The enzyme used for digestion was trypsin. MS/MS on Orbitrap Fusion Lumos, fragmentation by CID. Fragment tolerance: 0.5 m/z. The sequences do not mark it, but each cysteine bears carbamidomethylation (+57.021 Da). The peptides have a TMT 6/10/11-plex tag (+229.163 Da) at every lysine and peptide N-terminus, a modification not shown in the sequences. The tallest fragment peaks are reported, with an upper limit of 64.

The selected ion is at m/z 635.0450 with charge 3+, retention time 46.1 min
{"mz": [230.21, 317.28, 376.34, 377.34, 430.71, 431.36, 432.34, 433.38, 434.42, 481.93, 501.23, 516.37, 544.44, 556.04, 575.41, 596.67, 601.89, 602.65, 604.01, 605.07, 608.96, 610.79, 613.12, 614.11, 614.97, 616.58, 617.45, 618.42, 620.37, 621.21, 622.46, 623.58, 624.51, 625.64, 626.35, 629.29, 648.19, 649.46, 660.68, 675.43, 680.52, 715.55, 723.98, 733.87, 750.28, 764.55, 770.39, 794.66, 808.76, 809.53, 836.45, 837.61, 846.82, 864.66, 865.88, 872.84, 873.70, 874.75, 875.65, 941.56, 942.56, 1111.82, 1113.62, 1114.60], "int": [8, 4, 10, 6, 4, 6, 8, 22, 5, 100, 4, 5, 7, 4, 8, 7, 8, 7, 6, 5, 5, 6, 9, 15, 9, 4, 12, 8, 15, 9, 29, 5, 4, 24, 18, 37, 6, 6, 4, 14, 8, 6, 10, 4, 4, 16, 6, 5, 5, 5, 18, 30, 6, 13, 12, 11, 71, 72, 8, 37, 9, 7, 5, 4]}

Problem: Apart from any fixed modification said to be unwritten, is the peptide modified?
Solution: No, none.

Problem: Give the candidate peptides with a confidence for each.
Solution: GGLSPANDTGAKK
Confidence: firm, 99%

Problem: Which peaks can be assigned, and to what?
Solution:
376.34  y1+
431.36  y4++
481.93  y5++
544.44  b4+
629.29  prec-H2O+++
680.52  y9++
723.98  y10++
764.55  b12++
941.56  b8+
942.56  b8+ isotope

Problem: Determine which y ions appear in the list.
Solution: y1, y4, y5, y9 and y10.

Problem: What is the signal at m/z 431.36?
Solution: The annotation at m/z 431.36 is y4++, which stands for the last 4 residues (GAKK), charge 2+.

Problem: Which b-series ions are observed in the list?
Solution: b4, b8 and b12.